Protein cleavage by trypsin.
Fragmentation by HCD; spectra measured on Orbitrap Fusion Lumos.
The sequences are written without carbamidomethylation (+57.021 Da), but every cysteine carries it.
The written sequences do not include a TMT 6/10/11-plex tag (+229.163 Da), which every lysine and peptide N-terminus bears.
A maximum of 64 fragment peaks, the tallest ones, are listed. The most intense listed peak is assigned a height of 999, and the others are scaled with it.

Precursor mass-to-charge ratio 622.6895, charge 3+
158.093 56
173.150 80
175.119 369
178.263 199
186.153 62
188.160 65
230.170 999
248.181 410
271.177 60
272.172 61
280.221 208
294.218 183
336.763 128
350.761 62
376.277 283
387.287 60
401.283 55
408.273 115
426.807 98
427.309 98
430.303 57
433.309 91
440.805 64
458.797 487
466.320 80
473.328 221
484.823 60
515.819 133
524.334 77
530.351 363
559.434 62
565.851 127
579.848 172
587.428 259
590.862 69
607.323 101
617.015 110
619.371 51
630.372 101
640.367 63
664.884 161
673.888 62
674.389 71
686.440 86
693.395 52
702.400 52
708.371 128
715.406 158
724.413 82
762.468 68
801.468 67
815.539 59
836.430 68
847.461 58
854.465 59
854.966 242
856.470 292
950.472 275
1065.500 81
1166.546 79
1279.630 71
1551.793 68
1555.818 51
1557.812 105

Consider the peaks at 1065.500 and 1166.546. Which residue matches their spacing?
Gap of 101.046 observed, consistent with residue mass 101.048 for threonine (T).

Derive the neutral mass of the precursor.
The value is 1865.047 Da, the product of (m/z − 1.00728) and 3.

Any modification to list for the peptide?
Negative.

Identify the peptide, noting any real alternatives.
KLTDNQTSTMIR, 0.99

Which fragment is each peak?
y1-NH3: 158.093
y1: 175.119
tag ion: 230.170
y2-NH3: 271.177
b1++: 294.218
b2++: 350.761
b3++: 401.283
b4++: 458.797
b5++: 515.819
a1: 559.434
b6++: 579.848
b1: 587.428
y5: 607.323
prec-NH3+++: 617.015
b7++: 630.372
b8-H2O++: 664.884
b8++: 673.888
b8++ 13C: 674.389
y6: 708.371
b9-H2O++: 715.406
b9++: 724.413
y7: 836.430
y8: 950.472
y9: 1065.500
y10: 1166.546
y11: 1279.630

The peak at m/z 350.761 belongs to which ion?
The annotation at m/z 350.761 is b2++, which stands for the first 2 residues (KL), charge 2+.

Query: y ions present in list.
y1, y5, y6, y7, y8, y9, y10 and y11.

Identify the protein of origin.
Protein argonaute-2 (Ago2, A0A9J7GUR3), residues 357 to 368; the same sequence is also encoded elsewhere (other genes: 1).

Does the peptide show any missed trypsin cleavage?
Yes: after K1 (1 in all).